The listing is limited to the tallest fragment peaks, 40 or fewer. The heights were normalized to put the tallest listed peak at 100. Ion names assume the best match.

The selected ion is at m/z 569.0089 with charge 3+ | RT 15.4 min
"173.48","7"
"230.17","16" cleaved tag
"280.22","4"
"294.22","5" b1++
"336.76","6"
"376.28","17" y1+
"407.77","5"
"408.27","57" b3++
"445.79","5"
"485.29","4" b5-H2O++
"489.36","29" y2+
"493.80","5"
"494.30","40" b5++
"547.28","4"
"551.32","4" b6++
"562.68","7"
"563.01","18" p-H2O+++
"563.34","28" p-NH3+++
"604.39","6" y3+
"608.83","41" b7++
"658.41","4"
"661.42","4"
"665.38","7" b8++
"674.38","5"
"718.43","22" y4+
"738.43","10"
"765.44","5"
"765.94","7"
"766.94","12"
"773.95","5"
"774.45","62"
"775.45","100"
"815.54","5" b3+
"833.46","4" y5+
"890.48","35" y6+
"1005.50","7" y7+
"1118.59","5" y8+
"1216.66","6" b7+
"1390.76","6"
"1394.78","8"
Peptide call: (+229.16)-K(+229.16)LDGDNDLK(+229.16)
Chance of being right: 0.99
Elemental formula: C66[13C]12H132N15[15N]3O23; Calculated mass: 1704.0026 Da; Precursor mass error: +1.3 ppm; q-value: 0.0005; Source protein: Dynein light chain roadblock (LC7, Q9SWQ6)

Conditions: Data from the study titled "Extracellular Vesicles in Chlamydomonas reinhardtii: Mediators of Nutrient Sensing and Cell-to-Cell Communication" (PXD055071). The biological material was derived from Chlamydomonas reinhardtii. Sample conditions: material: extracellular vesicles from culture medium. The protease used was trypsin. Mass spectrometer Orbitrap Fusion, fragmentation HCD.